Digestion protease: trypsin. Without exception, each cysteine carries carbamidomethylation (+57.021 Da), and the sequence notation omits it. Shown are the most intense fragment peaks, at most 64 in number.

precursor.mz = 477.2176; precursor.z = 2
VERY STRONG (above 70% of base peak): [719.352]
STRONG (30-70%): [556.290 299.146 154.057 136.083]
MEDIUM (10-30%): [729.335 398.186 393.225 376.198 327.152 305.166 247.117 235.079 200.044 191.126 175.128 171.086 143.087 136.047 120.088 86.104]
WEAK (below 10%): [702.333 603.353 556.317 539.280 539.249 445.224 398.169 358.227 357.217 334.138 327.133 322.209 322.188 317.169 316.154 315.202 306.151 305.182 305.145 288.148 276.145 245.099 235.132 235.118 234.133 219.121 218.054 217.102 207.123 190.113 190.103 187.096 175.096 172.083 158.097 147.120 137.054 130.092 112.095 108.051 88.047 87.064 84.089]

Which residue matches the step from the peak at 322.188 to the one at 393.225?
The match is alanine (A): gap 71.037, residue mass 71.037.

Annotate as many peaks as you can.
322.19 (y(2) +FR); 393.23 (y(3) +A); 556.29 (y(4) +Y); 719.35 (y(5) +Y); 235.08 (b(2) +SM[Oxidation]); 376.20 (y(3)-NH3); 702.33 (y(5)-NH3); 334.14 (b(3)-CH4SO); 398.17 (int. YYA)

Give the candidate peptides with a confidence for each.
SM[Oxidation]YYAFR
Confidence in the match: 99%
Could also be: none close